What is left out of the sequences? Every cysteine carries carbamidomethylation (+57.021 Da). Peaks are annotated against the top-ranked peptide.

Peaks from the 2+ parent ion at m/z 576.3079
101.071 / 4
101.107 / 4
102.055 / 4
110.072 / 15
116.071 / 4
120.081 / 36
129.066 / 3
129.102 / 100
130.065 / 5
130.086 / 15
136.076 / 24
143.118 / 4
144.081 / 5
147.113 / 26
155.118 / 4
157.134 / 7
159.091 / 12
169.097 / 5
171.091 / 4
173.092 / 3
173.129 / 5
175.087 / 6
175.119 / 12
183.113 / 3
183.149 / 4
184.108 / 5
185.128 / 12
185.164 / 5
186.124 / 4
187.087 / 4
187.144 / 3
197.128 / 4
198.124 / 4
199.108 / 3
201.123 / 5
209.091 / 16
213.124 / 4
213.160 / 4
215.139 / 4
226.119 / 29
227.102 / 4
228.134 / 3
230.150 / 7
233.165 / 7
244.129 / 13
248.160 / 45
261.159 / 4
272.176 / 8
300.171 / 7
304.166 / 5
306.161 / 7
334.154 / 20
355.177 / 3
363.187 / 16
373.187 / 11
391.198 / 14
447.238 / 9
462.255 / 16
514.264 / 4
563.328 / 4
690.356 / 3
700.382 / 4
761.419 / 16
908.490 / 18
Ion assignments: {"y1 +K": 147.113, "y2 +T": 248.160, "y3 +D": 363.187, "y4 +V": 462.255, "y6 +WL": 761.419, "y7 +F": 908.490, "b2 +DK": 244.129, "b3 +F": 391.198, "b5 +WL": 690.356, "y1-H2O": 129.102, "y1-NH3": 130.086, "y2-H2O": 230.150, "b2-H2O": 226.119, "b2-NH3": 227.102, "b3-H2O": 373.187, "internal-LV-CO": 185.164, "internal-LV": 213.160, "internal-WL-CO": 272.176, "internal-WL": 300.171, "internal-FW-CO": 306.161, "internal-FW": 334.154, "internal-FWL": 447.238, "internal-WLVD": 514.264, "imm K": 101.107, "imm F": 120.081, "imm W": 159.091}
Candidate sequences:
  DKFWLVDTK: very strong, 99%
Modified residues: none; Elemental formula: C55H82N12O15; Monoisotopic mass: 1150.6023 Da; Precursor error: -0.9 ppm; Cleavages seen: 6 of 8; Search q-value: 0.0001; Organism: Neurospora crassa; Stretches of unproven order: D1-K2, W4-L5

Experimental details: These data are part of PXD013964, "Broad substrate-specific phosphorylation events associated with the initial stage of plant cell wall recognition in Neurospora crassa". The sample was prepared from Neurospora crassa. Sample conditions: strain: FGSC 2489; genotype: wild type; medium: Vogel's salts, pre-grown on 2% sucrose; treatment: glucomannodextrins; dose: 2 mM; time: 2 minute. Digestion protease: trypsin. The peptides were measured on Q Exactive.